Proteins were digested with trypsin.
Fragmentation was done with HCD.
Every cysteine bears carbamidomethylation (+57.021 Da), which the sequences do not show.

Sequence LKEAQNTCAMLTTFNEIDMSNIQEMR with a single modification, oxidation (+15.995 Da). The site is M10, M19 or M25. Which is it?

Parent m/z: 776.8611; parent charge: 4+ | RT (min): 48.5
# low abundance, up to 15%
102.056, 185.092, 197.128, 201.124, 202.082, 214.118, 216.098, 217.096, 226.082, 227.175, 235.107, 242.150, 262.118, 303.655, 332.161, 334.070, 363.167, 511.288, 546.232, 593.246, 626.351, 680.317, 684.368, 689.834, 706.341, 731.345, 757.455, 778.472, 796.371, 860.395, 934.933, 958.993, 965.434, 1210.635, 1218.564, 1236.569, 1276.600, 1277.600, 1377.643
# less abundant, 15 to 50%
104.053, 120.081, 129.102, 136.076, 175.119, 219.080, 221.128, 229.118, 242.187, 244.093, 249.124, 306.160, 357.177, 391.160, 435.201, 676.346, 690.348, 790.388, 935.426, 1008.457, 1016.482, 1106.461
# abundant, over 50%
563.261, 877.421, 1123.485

Localization to M10 is in line with y8 at 1008.457, y9 at 1123.485 and b12 at 1377.643; localization to M19 is not. For y4 at 563.261, y7 at 877.421 and y9 at 1123.485, M10 gives a match and placement on M25 gives none. Answer: M10 (LKEAQNTCAM[Oxidation]LTTFNEIDMSNIQEMR).

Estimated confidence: near certain
What each peak is:
- 175.119: y1
- 306.160: y2
- 435.201: y3
- 563.261: y4
- 676.346: y5
- 790.388: y6
- 877.421: y7
- 1008.457: y8
- 1123.485: y9
- 1236.569: y10
- 242.187: b2
- 684.368: b6
- 1016.482: b9
- 1276.600: b11
- 1377.643: b12
- 934.933: b16++
- 546.232: y4-NH3
- 860.395: y7-NH3
- 1106.461: y9-NH3
- 1218.564: y10-H2O
- 680.317: b12-H2O++
- 731.345: b13-NH3++
- 201.124: int. ID-CO
- 202.082: int. SN
- 216.098: int. NT
- 219.080: int. AM[Oxidation]
- 221.128: int. TF-CO
- 226.082: int. NE-H2O
- 229.118: int. ID
- 242.150: int. IQ
- 244.093: int. NE
- 249.124: int. TF
- 262.118: int. FN
- 357.177: int. NEI
- 363.167: int. TFN
- 391.160: int. FNE
- 102.056: E immonium
- 104.053: M immonium
- 120.081: F immonium
- 1277.600: b11 isotope